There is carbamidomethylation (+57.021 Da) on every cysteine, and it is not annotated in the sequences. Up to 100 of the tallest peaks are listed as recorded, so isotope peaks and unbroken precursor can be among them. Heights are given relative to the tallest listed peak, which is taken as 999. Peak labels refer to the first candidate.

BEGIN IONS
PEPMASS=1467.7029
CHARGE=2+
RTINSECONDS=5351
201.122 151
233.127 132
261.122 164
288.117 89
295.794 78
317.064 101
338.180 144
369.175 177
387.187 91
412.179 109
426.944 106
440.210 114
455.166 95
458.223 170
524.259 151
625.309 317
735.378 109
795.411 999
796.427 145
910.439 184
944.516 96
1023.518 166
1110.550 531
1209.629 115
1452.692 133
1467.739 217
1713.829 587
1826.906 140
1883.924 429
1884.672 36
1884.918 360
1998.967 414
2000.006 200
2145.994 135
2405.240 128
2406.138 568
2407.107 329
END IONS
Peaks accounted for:
TV internal: 201.122
PY-CO internal: 233.127
PY internal: 261.122
b(3): 288.117
y(2): 338.180
b(4)-H2O: 369.175
b(4): 387.187
b(5)-H2O: 440.210
b(5): 458.223
y(3): 524.259
y(4): 625.309
y(6): 795.411
y(7): 910.439
y(8): 1023.518
y(9): 1110.550
y(10): 1209.629
y(12): 1452.692
y(14): 1713.829
y(15): 1826.906
y(16): 1883.924
y(16) iso1: 1884.918
y(17): 1998.967
y(18): 2145.994
y(20): 2406.138
Peptide call: ADTVAAPYFN(+0.98)GIFNNEVSIDGLTWYR
P(correct): 99%
Modifications: deamidation on N10; Elemental formula: C135H192N32O42; Precursor error: +1.4 ppm; Share of listed intensity explained: 79%; Backbone bonds with an ion: 18 of 25; Protein: Chlorophyll a-b binding protein, chloroplastic (PTTT1_LOCUS50880, A0A8J9TFJ8)

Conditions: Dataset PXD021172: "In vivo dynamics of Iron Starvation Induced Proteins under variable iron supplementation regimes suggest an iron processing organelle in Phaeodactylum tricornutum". Species sampled: Phaeodactylum tricornutum. The proteins had been digested by trypsin. Spectra from Q Exactive Plus.